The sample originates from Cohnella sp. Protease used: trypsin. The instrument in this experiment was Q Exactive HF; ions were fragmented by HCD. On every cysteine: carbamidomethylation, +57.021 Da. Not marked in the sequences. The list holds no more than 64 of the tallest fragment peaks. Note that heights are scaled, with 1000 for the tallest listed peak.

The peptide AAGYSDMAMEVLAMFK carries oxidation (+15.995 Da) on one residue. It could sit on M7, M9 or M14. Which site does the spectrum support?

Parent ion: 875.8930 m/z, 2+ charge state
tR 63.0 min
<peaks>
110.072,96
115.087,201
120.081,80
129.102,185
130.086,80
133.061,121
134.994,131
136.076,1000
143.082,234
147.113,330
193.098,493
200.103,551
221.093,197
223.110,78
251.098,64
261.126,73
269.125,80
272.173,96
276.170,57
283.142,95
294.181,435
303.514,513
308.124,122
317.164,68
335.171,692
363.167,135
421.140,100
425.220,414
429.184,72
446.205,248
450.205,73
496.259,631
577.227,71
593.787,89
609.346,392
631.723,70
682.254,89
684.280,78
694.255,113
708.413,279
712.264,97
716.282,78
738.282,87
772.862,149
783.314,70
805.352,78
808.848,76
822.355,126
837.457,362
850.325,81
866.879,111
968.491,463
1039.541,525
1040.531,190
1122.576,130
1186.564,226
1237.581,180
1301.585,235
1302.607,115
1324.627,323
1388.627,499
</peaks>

Judged by b7+ at 712.264, y8+ at 968.491 and y9+ at 1039.541, the fit is to M7 and not to M9. A modification at M7 accounts for y4+ at 496.259, y8+ at 968.491 and y9+ at 1039.541, whereas one at M14 does not. The site turns out to be M7: AAGYSDM(ox)AMEVLAMFK.

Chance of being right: 90%
Marked peaks:
- 147.113: y1+
- 294.181: y2+
- 425.220: y3+
- 496.259: y4+
- 609.346: y5+
- 708.413: y6+
- 837.457: y7+
- 968.491: y8+
- 1039.541: y9+
- 1186.564: y10+
- 593.787: y10++
- 1301.585: y11+
- 1388.627: y12+
- 143.082: b2+
- 200.103: b3+
- 363.167: b4+
- 450.205: b5+
- 712.264: b7+
- 129.102: y1-H2O+
- 130.086: y1-NH3+
- 276.170: y2-H2O+
- 1122.576: y10-CH4SO+
- 1324.627: y12-CH4SO+
- 694.255: b7-H2O+
- 115.087: a2+
- 335.171: a4+
- 866.879: precursor-H2O++
- 193.098: int(GY-CO)
- 221.093: int(GY)
- 308.124: int(GYS)
- 421.140: int(SDM(ox)A)
- 120.081: immonium F
- 136.076: immonium Y